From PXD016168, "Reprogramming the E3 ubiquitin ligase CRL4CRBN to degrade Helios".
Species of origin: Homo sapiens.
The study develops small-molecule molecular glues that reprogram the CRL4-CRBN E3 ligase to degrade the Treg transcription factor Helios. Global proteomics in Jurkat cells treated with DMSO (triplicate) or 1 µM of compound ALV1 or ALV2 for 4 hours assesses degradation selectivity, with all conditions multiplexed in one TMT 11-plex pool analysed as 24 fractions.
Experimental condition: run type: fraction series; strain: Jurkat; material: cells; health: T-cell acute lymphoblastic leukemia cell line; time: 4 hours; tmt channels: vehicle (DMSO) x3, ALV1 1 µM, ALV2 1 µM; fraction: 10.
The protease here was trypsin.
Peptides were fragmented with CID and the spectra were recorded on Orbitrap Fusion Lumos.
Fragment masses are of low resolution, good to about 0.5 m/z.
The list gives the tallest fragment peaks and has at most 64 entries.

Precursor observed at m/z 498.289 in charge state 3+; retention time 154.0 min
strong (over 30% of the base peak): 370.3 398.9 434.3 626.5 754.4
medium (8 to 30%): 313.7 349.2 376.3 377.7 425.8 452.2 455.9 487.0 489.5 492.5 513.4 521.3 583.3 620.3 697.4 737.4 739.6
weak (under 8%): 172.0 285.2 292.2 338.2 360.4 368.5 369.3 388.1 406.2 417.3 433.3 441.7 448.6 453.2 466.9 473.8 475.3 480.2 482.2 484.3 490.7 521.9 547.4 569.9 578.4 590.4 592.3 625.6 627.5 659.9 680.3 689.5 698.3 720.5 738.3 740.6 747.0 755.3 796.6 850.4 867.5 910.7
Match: (tmt)-VALLIGNMNYR [secure, 99%]
Share of listed intensity explained: 80%
Bond coverage: 9 of 10
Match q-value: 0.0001
Residues whose order the peaks leave open: V1-A2
Peak annotations: {"338.2": "y2", "452.2": "y3", "583.3": "y4", "697.4": "y5", "349.2": "y5 2+", "754.4": "y6", "377.7": "y6 2+", "867.5": "y7", "547.4": "y9 2+", "513.4": "b3", "626.5": "b4", "313.7": "b4 2+", "739.6": "b5", "370.3": "b5 2+", "796.6": "b6", "398.9": "b6 2+", "910.7": "b7", "455.9": "b7 2+", "521.3": "b8 2+", "578.4": "b9 2+", "659.9": "b10 2+", "680.3": "y5-NH3", "737.4": "y6-NH3", "850.4": "y7-NH3", "434.3": "y7 2+ or y3-H2O", "492.5": "precursor-H2O 3+", "453.2": "y3 iso1", "627.5": "b4 iso1", "698.3": "y5 iso1", "738.3": "y6-NH3 iso1", "740.6": "b5 iso1", "755.3": "y6 iso1"}